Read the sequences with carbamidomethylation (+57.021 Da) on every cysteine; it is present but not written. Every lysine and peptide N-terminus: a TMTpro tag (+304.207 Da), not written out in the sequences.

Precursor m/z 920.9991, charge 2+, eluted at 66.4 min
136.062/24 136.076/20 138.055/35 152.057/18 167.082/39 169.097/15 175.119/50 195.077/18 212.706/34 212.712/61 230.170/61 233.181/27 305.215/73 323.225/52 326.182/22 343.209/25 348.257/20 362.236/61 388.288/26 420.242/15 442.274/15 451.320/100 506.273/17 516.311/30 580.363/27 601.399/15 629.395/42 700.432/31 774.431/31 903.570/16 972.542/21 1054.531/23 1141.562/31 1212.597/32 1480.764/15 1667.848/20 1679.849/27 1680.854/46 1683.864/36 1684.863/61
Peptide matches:
* GPGLASGQLYSYPAR (high)
PTMs: only the fixed ones; Calculated monoisotopic mass: 1839.9804 Da; Error: +1.8 ppm; Explained intensity: 38%; Bond coverage: 9 of 14; Protein: Zinc finger protein ubi-d4 (Dpf2, Q61103); Residues: 63-77; Species: Mus musculus
Fragment ions:
immonium Y	136.08
y1	175.12
tag ion	305.22
y3-NH3	326.18
y3	343.21
b1	362.24
y4	506.27
b3	516.31
a4	601.40
b4	629.40
b5	700.43
b8	972.54
y9	1054.53
y10	1141.56
y11	1212.60
b12-H2O	1480.76

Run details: The sample was obtained from Mus musculus. Protein cleavage by trypsin. The fragmentation method was HCD, and the measurements were made on Q Exactive HF.